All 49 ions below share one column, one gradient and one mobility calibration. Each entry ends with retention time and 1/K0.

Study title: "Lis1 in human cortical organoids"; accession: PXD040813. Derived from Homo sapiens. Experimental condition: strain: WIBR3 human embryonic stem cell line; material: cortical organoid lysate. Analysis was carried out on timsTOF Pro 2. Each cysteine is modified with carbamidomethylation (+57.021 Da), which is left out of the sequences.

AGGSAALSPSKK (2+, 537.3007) RT 4.0 min; 1/K0 = 0.863
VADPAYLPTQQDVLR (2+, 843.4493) RT 52.5 min; 1/K0 = 1.021
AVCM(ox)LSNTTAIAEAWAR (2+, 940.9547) RT 58.0 min; 1/K0 = 1.092
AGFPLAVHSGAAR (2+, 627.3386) RT 28.8 min; 1/K0 = 0.926
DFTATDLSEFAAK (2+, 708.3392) RT 59.5 min; 1/K0 = 0.945
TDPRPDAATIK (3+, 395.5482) RT 12.7 min; 1/K0 = 0.710
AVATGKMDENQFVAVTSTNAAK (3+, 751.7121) RT 39.7 min; 1/K0 = 0.980
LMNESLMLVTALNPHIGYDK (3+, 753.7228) RT 78.7 min; 1/K0 = 0.985
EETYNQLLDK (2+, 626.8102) RT 34.9 min; 1/K0 = 0.892
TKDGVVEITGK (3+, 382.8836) RT 14.1 min; 1/K0 = 0.714
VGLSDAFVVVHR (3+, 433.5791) RT 51.5 min; 1/K0 = 0.724
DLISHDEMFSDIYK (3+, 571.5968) RT 60.2 min; 1/K0 = 0.774
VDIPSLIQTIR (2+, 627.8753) RT 69.1 min; 1/K0 = 0.898
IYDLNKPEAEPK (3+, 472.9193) RT 22.9 min; 1/K0 = 0.793
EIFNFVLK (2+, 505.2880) RT 63.3 min; 1/K0 = 0.821
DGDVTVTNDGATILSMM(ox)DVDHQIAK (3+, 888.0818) RT 63.8 min; 1/K0 = 1.033
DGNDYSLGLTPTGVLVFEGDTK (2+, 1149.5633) RT 80.5 min; 1/K0 = 1.190
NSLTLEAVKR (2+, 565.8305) RT 21.4 min; 1/K0 = 0.878
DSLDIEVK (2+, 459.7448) RT 35.1 min; 1/K0 = 0.781
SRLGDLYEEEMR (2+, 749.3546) RT 41.5 min; 1/K0 = 0.978
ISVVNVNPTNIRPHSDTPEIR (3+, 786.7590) RT 46.3 min; 1/K0 = 0.923
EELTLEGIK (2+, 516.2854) RT 43.1 min; 1/K0 = 0.823
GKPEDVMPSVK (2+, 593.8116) RT 20.7 min; 1/K0 = 0.854
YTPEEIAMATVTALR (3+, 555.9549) RT 79.3 min; 1/K0 = 0.827
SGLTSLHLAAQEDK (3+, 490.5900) RT 32.5 min; 1/K0 = 0.737
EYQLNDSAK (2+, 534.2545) RT 13.3 min; 1/K0 = 0.861
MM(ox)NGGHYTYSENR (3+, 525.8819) RT 8.9 min; 1/K0 = 0.759
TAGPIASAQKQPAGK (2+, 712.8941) RT 8.8 min; 1/K0 = 0.969
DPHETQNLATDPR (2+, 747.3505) RT 14.6 min; 1/K0 = 0.962
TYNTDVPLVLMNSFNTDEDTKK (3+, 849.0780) RT 67.8 min; 1/K0 = 1.010
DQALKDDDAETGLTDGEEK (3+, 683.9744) RT 28.6 min; 1/K0 = 0.884
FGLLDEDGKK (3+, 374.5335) RT 28.8 min; 1/K0 = 0.712
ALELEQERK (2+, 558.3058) RT 11.3 min; 1/K0 = 0.856
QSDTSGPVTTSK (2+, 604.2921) RT 6.7 min; 1/K0 = 0.864
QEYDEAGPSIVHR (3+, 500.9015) RT 21.8 min; 1/K0 = 0.764
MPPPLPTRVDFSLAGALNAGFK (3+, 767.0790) RT 85.0 min; 1/K0 = 0.891
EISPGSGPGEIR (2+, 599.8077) RT 24.1 min; 1/K0 = 0.864
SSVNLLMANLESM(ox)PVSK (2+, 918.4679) RT 60.9 min; 1/K0 = 1.079
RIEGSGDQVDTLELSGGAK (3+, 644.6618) RT 34.6 min; 1/K0 = 0.894
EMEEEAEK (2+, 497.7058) RT 4.3 min; 1/K0 = 0.810
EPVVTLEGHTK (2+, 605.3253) RT 18.7 min; 1/K0 = 0.901
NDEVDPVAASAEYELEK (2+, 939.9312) RT 53.1 min; 1/K0 = 1.078
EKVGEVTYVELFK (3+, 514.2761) RT 54.0 min; 1/K0 = 0.792
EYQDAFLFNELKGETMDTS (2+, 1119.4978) RT 73.0 min; 1/K0 = 1.175
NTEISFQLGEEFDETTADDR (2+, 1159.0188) RT 67.1 min; 1/K0 = 1.181
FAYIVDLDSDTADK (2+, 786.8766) RT 58.2 min; 1/K0 = 0.989
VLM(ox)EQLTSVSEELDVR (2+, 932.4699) RT 59.3 min; 1/K0 = 1.092
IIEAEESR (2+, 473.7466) RT 10.0 min; 1/K0 = 0.795
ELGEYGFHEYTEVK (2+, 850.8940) RT 43.0 min; 1/K0 = 1.034